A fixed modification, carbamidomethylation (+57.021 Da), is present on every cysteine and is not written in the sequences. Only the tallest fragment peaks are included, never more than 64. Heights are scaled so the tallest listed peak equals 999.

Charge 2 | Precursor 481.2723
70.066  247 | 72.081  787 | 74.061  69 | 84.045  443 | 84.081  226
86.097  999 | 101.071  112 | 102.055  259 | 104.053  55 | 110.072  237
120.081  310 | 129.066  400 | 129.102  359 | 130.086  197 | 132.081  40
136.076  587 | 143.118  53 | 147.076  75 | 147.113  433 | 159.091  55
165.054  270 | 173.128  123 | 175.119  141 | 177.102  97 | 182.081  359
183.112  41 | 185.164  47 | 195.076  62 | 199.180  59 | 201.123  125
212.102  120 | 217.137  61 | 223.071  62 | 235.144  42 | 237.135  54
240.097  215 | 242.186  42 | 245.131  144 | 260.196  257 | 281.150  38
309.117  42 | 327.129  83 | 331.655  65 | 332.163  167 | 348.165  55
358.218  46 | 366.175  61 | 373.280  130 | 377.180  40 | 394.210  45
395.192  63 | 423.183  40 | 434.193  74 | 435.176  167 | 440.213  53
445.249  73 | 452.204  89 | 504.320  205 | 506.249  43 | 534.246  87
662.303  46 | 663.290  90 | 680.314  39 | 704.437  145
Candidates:
- EQSIMLLK 99%
Modified residues: none
Monoisotopic mass: 960.5314 Da
Mass error: -1.4 ppm
Matched intensity: 44%
Cleavages seen: 5 of 7
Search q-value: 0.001
Measured neutral mass: 960.530 Da
Order taken from the database: E1-Q2, S3-I4
Assigned peaks:
70.066  247 = n/a | 72.081  787 = n/a | 74.061  69 = n/a | 84.045  443 = E-H2O immonium | 84.081  226 = K-NH3 immonium
86.097  999 = L/I immonium | 101.071  112 = Q immonium | 102.055  259 = a1 | 104.053  55 = M immonium | 110.072  237 = n/a
120.081  310 = n/a | 129.066  400 = n/a | 129.102  359 = y1-H2O | 130.086  197 = y1-NH3 | 132.081  40 = n/a
136.076  587 = n/a | 143.118  53 = n/a | 147.076  75 = n/a | 147.113  433 = y1 | 159.091  55 = n/a
165.054  270 = n/a | 173.128  123 = n/a | 175.119  141 = n/a | 177.102  97 = n/a | 182.081  359 = n/a
183.112  41 = n/a | 185.164  47 = n/a | 195.076  62 = n/a | 199.180  59 = n/a | 201.123  125 = n/a
212.102  120 = n/a | 217.137  61 = n/a | 223.071  62 = n/a | 235.144  42 = n/a | 237.135  54 = n/a
240.097  215 = b2-H2O | 242.186  42 = y2-H2O | 245.131  144 = n/a | 260.196  257 = y2 | 281.150  38 = n/a
309.117  42 = n/a | 327.129  83 = b3-H2O | 331.655  65 = n/a | 332.163  167 = internal SIM | 348.165  55 = n/a
358.218  46 = internal IML | 366.175  61 = n/a | 373.280  130 = y3 | 377.180  40 = n/a | 394.210  45 = n/a
395.192  63 = n/a | 423.183  40 = n/a | 434.193  74 = n/a | 435.176  167 = n/a | 440.213  53 = b4-H2O
445.249  73 = internal SIML | 452.204  89 = n/a | 504.320  205 = y4 | 506.249  43 = n/a | 534.246  87 = n/a
662.303  46 = n/a | 663.290  90 = n/a | 680.314  39 = n/a | 704.437  145 = y6

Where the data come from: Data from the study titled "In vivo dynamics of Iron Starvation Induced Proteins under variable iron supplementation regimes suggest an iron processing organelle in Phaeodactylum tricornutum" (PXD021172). Sample source (organism): Phaeodactylum tricornutum. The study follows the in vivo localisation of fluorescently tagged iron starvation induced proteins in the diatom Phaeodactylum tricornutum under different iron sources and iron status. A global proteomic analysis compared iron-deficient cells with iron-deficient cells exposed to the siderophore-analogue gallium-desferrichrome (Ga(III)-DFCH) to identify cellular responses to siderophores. The sample: material: cells. Peptides were produced with trypsin as the protease. Acquisition was done on Q Exactive Plus.